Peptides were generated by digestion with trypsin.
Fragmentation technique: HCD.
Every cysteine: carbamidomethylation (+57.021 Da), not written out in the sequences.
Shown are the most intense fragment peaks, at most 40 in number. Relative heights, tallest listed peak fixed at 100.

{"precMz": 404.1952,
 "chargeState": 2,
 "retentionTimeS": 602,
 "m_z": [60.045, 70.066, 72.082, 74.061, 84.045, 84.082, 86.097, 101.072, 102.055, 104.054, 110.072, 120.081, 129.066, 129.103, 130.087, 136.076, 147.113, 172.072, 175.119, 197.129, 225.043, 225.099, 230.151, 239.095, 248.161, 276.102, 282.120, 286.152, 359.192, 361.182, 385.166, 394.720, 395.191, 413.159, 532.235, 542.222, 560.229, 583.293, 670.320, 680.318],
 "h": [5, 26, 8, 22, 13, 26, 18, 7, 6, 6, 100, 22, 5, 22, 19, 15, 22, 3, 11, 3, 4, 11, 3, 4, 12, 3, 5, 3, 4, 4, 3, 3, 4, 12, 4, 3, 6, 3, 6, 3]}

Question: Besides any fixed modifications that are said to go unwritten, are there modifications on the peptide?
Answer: No.

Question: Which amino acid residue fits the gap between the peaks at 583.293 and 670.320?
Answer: A gap of 87.027 fits serine (S), residue mass 87.032.

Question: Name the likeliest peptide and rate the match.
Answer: HSGMFTK (0.99)

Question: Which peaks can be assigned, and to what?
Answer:
y1 147.113
y2 248.161
y5 583.293
y6 670.320
b2 225.099
b3 282.120
b4 413.159
b5 560.229
y1-H2O 129.103
y1-NH3 130.087
y2-H2O 230.151
b5-H2O 542.222
a4 385.166
a5 532.235
precursor-H2O^2 395.191
SGM internal 276.102
imm S 60.045
imm T 74.061
imm K-NH3 84.082
imm M 104.054
imm H 110.072
imm F 120.081

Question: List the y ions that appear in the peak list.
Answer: y1, y2, y5 and y6.

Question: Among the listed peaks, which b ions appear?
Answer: b2, b3, b4 and b5.

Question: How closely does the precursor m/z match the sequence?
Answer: Against the calculated m/z of 404.1945, the error is +1.7 ppm.

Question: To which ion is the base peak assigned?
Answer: The annotation at m/z 110.072 is imm H, which stands for the immonium ion of histidine.